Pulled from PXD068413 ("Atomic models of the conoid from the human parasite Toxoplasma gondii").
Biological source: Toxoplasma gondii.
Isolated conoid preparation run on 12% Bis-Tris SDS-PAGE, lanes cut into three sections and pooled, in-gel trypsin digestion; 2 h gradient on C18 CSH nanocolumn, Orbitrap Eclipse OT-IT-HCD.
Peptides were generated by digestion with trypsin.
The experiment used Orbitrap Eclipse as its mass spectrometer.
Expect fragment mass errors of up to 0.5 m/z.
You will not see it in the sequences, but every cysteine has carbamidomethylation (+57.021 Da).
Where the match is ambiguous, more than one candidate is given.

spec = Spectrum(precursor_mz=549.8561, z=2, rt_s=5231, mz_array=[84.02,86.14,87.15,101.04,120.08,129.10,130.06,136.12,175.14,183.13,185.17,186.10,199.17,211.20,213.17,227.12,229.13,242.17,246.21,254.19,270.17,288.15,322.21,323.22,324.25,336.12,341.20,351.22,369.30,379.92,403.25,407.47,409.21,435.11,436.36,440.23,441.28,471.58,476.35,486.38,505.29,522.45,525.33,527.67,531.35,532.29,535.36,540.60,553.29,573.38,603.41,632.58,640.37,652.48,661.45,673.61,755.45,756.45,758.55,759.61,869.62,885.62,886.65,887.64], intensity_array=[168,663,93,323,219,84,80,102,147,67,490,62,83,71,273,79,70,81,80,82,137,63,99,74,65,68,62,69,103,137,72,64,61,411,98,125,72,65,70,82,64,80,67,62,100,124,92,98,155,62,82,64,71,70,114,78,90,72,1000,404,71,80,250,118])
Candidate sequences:
  VLQPLLLFR | 99%
Modified residues: none
Molecular formula: C54H91N13O11
Intensity explained: 52%
Cleavages seen: 6 of 8
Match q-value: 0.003
Organism: Toxoplasma gondii
Measured neutral mass: 1097.698 Da
Peak labels:
758.55 → y6
86.14 → immonium L/I
185.17 → a2
435.11 → y3
759.61 → y6 iso1
213.17 → b2
886.65 → y7
120.08 → immonium F
175.14 → y1
379.92 → y6++
887.64 → y7 iso1
661.45 → y5
531.35 → y4-NH3
322.21 → y2
869.62 → y7-NH3
341.20 → b3